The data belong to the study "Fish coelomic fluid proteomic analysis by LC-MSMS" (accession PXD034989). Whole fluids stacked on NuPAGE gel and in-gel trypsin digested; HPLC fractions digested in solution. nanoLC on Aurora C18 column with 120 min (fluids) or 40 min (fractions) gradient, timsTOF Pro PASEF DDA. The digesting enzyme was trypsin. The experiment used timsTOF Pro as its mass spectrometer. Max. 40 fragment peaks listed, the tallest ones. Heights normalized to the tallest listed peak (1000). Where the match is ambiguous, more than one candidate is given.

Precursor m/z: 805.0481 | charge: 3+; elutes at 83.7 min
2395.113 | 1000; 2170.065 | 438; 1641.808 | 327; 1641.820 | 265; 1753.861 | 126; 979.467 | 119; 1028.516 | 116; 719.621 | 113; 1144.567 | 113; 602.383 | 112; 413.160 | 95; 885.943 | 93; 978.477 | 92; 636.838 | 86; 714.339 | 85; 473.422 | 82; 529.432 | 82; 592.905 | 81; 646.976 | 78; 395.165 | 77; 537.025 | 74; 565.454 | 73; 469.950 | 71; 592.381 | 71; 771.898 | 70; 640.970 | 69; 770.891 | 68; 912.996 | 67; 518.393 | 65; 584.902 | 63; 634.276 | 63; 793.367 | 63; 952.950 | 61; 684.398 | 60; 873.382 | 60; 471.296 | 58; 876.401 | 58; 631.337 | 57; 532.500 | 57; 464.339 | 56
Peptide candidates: {"QDDVWQTLAGEKDDFLVYDR": 0.90}
PTMs: none
Calculated mass: 2412.1234 Da
Mass error: -0.4 ppm
Explained intensity: 22%
Bond coverage: 5 of 19
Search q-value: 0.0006
Neutral mass: 2412.122 Da
Residues the ladder does not order: Q1-D2, D3-V4, W5-Q6, A9-R20
Interpreted peaks: 714.339 = y12++; 770.891 = y13++; 873.382 = b7; 978.477 = y16++; 1641.808 = y14; 2170.065 = y18